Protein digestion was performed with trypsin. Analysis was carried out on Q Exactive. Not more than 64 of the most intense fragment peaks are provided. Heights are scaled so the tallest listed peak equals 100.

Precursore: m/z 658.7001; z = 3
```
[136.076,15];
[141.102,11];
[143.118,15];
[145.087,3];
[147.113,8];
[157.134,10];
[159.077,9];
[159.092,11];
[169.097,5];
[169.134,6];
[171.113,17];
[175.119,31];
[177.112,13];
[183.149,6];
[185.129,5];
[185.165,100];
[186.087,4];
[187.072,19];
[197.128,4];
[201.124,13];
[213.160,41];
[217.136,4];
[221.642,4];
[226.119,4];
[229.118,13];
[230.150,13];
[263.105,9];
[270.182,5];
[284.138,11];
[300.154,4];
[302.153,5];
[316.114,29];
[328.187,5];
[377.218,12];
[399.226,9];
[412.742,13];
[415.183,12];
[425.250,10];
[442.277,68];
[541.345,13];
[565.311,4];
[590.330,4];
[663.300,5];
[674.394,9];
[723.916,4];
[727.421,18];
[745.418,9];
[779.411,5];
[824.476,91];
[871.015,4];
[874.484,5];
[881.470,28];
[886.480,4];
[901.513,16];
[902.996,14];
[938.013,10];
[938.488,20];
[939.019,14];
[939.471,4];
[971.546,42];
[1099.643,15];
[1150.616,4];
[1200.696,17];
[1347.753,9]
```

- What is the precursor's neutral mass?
  1973.078 Da, obtained as 3 × (m/z − 1.00728).

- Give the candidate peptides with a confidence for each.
  VLGEEVFTKFPWVPGIR
Posterior probability: 99%

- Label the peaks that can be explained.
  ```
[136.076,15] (?);
[141.102,11] (?);
[143.118,15] (int. LG-CO);
[145.087,3] (?);
[147.113,8] (?);
[157.134,10] (?);
[159.077,9] (int. GE-CO);
[159.092,11] (immonium W);
[169.097,5] (?);
[169.134,6] (int. VP-CO);
[171.113,17] (int. LG);
[175.119,31] (y1);
[177.112,13] (?);
[183.149,6] (?);
[185.129,5] (?);
[185.165,100] (a2);
[186.087,4] (?);
[187.072,19] (int. GE);
[197.128,4] (int. VP);
[201.124,13] (int. EV-CO);
[213.160,41] (b2);
[217.136,4] (?);
[221.642,4] (y4++);
[226.119,4] (?);
[229.118,13] (int. EV);
[230.150,13] (int. TK);
[263.105,9] (?);
[270.182,5] (b3);
[284.138,11] (int. PW);
[300.154,4] (int. LGE);
[302.153,5] (?);
[316.114,29] (int. GEE);
[328.187,5] (?);
[377.218,12] (int. FTK);
[399.226,9] (b4);
[412.742,13] (y7++);
[415.183,12] (int. GEEV);
[425.250,10] (y4-NH3);
[442.277,68] (y4);
[541.345,13] (y5);
[565.311,4] (?);
[590.330,4] (?);
[663.300,5] (?);
[674.394,9] (?);
[723.916,4] (y12++);
[727.421,18] (y6);
[745.418,9] (?);
[779.411,5] (?);
[824.476,91] (y7);
[871.015,4] (?);
[874.484,5] (?);
[881.470,28] (y15++);
[886.480,4] (?);
[901.513,16] (?);
[902.996,14] (?);
[938.013,10] (y16++);
[938.488,20] (?);
[939.019,14] (?);
[939.471,4] (?);
[971.546,42] (y8);
[1099.643,15] (y9);
[1150.616,4] (b10);
[1200.696,17] (y10);
[1347.753,9] (y11)
```

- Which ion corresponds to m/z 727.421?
  You are looking at y6 at m/z 727.421, which corresponds to the last 6 residues (WVPGIR), charge 1+.

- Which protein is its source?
  Peptidase, M20 (Glutamate carboxypeptidase) family (MXAN_0543, Q1DEW1), residues 333 to 349.